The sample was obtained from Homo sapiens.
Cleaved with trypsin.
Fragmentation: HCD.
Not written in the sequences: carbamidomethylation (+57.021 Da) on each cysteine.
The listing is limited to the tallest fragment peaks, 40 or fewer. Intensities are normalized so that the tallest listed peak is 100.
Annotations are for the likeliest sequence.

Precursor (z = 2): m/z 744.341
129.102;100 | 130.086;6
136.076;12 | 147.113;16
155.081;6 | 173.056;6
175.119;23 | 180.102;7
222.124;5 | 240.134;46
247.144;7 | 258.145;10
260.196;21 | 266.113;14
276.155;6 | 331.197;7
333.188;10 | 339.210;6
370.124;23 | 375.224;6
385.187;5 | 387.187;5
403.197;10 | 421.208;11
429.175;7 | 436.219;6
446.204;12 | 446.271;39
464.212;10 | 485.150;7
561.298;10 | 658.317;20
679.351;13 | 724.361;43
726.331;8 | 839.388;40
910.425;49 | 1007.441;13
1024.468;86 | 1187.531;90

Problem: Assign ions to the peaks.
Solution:
m/z 175.119: y1 +R
m/z 333.188: y3 +SA
m/z 446.271: y4 +L
m/z 561.298: y5 +D
m/z 724.361: y6 +Y
m/z 839.388: y7 +D
m/z 910.425: y8 +A
m/z 1024.468: y9 +N
m/z 1187.531: y10 +Y
m/z 658.317: y11++ +K
m/z 173.056: b1 +(+43.01)-E
m/z 464.212: b3 +KY
m/z 1007.441: y9-NH3
m/z 446.204: b3-H2O
m/z 436.219: a3
m/z 387.187: internal DLSA
m/z 136.076: imm(Y)

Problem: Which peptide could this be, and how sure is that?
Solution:
1) (+43.01)-EKYNADYDLSAR (very strong, 99%)